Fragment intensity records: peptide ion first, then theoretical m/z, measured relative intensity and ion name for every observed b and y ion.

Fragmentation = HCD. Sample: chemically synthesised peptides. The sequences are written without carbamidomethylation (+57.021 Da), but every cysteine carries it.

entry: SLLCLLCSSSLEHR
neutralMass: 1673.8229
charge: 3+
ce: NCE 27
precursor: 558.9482
peak_list:
  175.119: 4  # y1
  201.123: 46  # b2
  312.178: 9  # y2
  314.207: 8  # b3
  408.204: 2  # y7^2
  441.220: 8  # y3
  474.238: 3  # b4
  488.219: 16  # y8^2
  544.761: 25  # y9^2
  554.305: 5  # y4
  587.322: 3  # b5
  601.303: 37  # y10^2
  641.337: 11  # y5
  681.319: 89  # y11^2
  728.369: 10  # y6
  737.861: 100  # y12^2
  815.401: 21  # y7
  975.431: 30  # y8
  1088.515: 18  # y9
  1201.599: 6  # y10

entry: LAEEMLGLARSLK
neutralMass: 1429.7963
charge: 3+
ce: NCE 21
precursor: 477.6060
peak_list:
  147.113: 2  # y1
  185.128: 23  # b2
  314.171: 3  # b3
  372.740: 4  # y7^2
  429.282: 3  # y8^2
  443.214: 2  # b4
  494.802: 7  # y9^2
  559.324: 15  # y10^2
  574.367: 1  # y5
  623.845: 100  # y11^2
  659.363: 62  # y12^2
  744.473: 3  # y7

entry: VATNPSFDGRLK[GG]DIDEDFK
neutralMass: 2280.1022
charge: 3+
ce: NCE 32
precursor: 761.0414
peak_list:
  147.113: 19  # y1
  171.113: 35  # b2
  272.160: 13  # b3
  294.181: 59  # y2
  409.208: 9  # y3
  538.251: 19  # y4
  653.278: 12  # y5
  725.370: 22  # y11^2
  766.362: 11  # y6
  782.884: 10  # y12^2
  856.418: 18  # y13^2
  881.389: 9  # y7
  899.934: 24  # y14^2
  948.460: 100  # y15^2
  1005.482: 17  # y16^2
  1056.006: 7  # y17^2
  1091.524: 6  # y18^2